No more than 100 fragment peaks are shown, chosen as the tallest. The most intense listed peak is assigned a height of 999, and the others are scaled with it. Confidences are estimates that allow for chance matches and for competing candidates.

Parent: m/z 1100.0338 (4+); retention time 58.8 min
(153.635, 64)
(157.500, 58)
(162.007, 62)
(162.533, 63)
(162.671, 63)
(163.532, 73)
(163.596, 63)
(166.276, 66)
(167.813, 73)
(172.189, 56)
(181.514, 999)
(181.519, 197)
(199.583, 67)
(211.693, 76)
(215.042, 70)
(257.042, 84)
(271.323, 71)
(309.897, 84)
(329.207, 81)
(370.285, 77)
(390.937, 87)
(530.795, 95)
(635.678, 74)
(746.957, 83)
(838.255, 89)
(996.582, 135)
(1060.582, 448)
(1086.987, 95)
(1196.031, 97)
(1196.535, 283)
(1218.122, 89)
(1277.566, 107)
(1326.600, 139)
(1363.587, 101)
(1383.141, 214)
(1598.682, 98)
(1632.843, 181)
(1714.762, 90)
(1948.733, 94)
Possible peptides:
- EFHHFLC(+57.02)YEVMADKDPLGAEYVLPSGMSLPISSM(+15.99)IGAIR (confidence 0.60)
Measured neutral mass: 4396.106 Da
Fragment ions:
y10: 1060.582
y10++: 530.795
y16: 1632.843
b22++: 1326.600
b23++ +L: 1383.141
y10-CH4SO: 996.582
b18-NH3++: 1086.987

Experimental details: The origin of the sample is Chlamydomonas reinhardtii. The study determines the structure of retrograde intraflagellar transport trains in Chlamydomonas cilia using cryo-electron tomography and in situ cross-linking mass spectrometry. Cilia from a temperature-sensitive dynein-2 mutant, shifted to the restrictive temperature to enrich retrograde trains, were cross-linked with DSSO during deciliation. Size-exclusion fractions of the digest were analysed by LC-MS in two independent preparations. Recorded for this sample: strain: CC-4422 (dhc1b-3, mt+); genotype: dhc1b-3 temperature-sensitive dynein-2 heavy chain mutant; material: cilia; treatment: 34 °C for 10 hours, in situ DSSO cross-linking; medium: Tris-acetate-phosphate (TAP); extract: DSSO cross-linked peptides, size exclusion chromatography fraction; fraction: SEC B2. Peptides were produced with trypsin as the protease. MS instrument: Orbitrap Eclipse.